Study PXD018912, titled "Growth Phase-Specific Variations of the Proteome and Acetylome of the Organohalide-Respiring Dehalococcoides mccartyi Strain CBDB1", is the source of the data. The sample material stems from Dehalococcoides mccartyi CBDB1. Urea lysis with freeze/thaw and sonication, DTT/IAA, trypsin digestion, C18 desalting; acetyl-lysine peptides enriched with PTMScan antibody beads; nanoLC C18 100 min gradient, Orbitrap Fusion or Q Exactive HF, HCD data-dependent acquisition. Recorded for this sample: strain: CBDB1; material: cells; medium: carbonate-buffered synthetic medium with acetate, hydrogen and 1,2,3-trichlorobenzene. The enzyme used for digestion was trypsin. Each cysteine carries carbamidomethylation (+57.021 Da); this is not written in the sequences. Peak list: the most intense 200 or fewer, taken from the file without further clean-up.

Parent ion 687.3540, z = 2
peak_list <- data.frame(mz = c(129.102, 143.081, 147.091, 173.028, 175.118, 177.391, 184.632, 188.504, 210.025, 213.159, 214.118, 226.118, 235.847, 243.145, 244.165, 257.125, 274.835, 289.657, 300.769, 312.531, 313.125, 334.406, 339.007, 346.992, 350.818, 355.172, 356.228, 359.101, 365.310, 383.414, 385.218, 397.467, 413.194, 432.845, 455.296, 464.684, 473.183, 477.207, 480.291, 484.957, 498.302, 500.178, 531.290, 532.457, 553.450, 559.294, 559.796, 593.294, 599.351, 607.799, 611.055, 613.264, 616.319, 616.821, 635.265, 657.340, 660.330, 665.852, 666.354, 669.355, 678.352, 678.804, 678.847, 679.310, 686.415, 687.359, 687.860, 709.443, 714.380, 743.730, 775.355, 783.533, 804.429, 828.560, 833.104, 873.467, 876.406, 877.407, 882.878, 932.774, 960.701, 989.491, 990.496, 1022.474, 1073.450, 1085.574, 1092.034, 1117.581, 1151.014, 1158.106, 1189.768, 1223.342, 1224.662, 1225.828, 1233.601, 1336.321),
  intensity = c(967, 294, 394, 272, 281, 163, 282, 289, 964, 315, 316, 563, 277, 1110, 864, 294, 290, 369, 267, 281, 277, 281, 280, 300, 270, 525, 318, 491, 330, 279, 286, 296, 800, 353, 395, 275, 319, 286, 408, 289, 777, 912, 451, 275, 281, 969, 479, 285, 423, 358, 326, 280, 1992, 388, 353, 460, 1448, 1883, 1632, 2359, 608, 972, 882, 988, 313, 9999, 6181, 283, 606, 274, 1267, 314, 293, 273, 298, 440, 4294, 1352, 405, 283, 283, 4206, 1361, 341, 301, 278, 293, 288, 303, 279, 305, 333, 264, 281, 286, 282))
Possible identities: {"(+43.01)-VNKLTDEEINR": 0.85, "something else": 0.15}
Modifications: carbamylation on the N-terminus; Molecular formula: C56H96N18O22; Monoisotopic mass: 1372.6947 Da; Cleavages seen: 8 of 10; Protein: Small ribosomal subunit protein uS13 (rpsM, Q3ZZP9); Protein positions: 45-55; Species: Dehalococcoides mccartyi; Order not fixed by the main ion series: E8-N10
Assignments: 175.118: y1, 531.290: y4, 660.330: y5, 775.355: y6, 876.406: y7, 989.491: y8, 1117.581: y9, 559.294: y9^2, 616.319: y10^2, 143.081: b1, 257.125: b2, 385.218: b3, 498.302: b4, 599.351: b5, 714.380: b6, 607.799: y10-NH3^2, 480.291: b4-H2O, 678.352: precursor-H2O^2, 678.847: precursor-NH3^2, 687.359: precursor^2, 356.228: int(NKL), 559.796: y9^2+i, 616.821: y10^2+i, 687.860: precursor^2+i, 877.407: y7+i, 990.496: y8+i